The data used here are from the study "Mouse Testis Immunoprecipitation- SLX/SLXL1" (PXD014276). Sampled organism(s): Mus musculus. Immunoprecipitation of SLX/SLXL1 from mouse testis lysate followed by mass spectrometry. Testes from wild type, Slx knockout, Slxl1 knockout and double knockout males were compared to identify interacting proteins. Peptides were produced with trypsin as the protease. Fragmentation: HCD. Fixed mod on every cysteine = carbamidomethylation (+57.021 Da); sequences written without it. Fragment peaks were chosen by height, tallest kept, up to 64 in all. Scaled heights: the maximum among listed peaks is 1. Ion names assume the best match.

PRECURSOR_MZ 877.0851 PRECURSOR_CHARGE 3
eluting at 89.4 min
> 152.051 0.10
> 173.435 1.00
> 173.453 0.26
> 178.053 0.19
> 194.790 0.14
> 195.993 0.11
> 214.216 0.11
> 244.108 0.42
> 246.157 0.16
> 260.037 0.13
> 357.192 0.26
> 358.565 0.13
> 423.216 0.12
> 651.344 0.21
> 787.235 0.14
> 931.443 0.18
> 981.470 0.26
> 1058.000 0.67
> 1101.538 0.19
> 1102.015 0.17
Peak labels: 1058.000: y_20 2+, 244.108: b_2, 357.192: b_3, 246.157: y_2
Suggested sequence: GWLASPGPGISQEEKEEEVGSTDAR
Posterior probability: 60%